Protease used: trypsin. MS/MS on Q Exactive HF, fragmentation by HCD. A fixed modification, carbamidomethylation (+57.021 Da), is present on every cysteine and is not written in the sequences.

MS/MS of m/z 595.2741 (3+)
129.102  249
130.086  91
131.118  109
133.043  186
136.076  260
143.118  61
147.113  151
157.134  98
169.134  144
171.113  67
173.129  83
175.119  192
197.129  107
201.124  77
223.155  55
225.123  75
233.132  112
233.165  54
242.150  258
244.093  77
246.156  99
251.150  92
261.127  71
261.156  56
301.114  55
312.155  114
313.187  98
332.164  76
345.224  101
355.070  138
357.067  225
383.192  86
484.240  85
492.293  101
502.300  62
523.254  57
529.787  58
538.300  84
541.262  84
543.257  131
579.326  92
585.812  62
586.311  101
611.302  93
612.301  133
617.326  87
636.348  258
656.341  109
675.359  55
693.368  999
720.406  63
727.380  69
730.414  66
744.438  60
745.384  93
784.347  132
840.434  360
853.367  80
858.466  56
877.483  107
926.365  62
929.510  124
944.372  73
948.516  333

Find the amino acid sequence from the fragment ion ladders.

Neutral precursor mass: 1782.800 Da, from m/z 595.2741 at charge 3+.

Reading the y ions from the C-terminus, with water plus a proton (19.018) as the start:
y1 175.119: +156.101 = R
y2 246.156: +71.037 = A
y3 345.224: +99.068 = V
y4 492.293: +147.069 = F
y5 579.326: +87.033 = S
y6 636.348: +57.022 = G
y7 693.368: +57.020 = G
y8 840.434: +147.066 = F
Last y -> MH+ (whole peptide): 943.37 = an open gap

The b series is read from the N-terminus and starts from a proton (1.007):
b2 197.129: +196.122 = a gap, perhaps P + V
b3 312.155: +115.026 = D
b4 383.192: +71.037 = A
b5 484.240: +101.048 = T
b6 541.262: +57.022 = G
b7 612.301: +71.039 = A
b9 784.347: +172.046 = a gap, perhaps D + G
b10 944.372: +160.025 = C(+57.02)

Result: [gap 196.122]DATGA[gap 172.046]CFGGSFVAR, incomplete where a mass is shown.

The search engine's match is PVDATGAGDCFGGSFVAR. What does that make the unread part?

196.122 = PV (calculated 196.121)
172.046 = GD (calculated 172.048)
Calculated mass 1782.800 Da; observed 1782.800 Da.

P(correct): 0.99
Peak assignments: 693.368 -> y7, 840.434 -> y8, 636.348 -> y6, 175.119 -> y1, 133.043 -> C(cam) immonium, 169.134 -> a2, 612.301 -> b7, 784.347 -> b9, 312.155 -> b3, 197.129 -> b2, 345.224 -> y3, 492.293 -> y4, 246.156 -> y2, 579.326 -> y5, 383.192 -> b4, 484.240 -> b5, 541.262 -> b6, 244.093 -> AGD internal, 944.372 -> b10, 171.113 -> VA internal, 926.365 -> b10-H2O, 143.118 -> VA-CO internal, 523.254 -> b6-H2O, 301.114 -> GAGD internal, 675.359 -> y7-H2O